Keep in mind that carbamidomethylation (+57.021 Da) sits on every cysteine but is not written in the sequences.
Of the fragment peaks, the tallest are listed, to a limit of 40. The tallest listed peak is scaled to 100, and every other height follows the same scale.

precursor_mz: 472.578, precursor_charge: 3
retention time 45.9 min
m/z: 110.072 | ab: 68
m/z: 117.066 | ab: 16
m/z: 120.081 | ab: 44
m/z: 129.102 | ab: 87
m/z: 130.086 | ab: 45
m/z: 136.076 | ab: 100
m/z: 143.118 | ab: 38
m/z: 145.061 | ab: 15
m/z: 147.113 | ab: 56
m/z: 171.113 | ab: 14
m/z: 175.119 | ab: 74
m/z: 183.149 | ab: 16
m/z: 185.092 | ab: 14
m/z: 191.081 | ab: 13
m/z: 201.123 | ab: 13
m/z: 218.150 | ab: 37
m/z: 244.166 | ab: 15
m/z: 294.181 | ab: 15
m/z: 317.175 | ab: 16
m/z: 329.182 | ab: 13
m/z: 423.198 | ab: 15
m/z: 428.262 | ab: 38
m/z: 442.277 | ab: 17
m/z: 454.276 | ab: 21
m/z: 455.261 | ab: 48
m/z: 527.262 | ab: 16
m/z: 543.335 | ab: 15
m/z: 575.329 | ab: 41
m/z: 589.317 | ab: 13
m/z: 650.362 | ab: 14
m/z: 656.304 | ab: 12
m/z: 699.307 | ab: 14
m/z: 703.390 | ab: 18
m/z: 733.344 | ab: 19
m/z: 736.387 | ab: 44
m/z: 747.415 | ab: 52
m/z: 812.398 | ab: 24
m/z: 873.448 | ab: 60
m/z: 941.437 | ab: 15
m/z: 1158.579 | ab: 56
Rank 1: SGIGEVHFEIEAK (very strong, 99%)
Modifications: none; Calculated mass: 1414.7092 Da; Matched intensity: 48%; Cleavages seen: 7 of 12; Neutral mass: 1414.712 Da; Residues the ladder does not order: S1-G2, G4-V6, E9-E11
Fragment matches: 129.102 is y1-H2O | 110.072 is imm H | 873.448 is y7 | 147.113 is y1 | 1158.579 is y10 | 130.086 is y1-NH3 | 736.387 is y6 | 120.081 is imm F | 218.150 is y2 | 117.066 is a2 | 527.262 is int(HFEI) | 423.198 is int(GEVH) | 145.061 is b2 | 589.317 is y5 | 201.123 is y2-NH3 | 329.182 is y3-H2O

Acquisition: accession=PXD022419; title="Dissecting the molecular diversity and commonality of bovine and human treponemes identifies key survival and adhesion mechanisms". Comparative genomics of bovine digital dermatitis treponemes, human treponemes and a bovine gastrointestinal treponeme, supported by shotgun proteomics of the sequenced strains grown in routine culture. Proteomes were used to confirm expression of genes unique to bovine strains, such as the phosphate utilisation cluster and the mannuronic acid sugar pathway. enzyme=trypsin. Instrument | Q Exactive.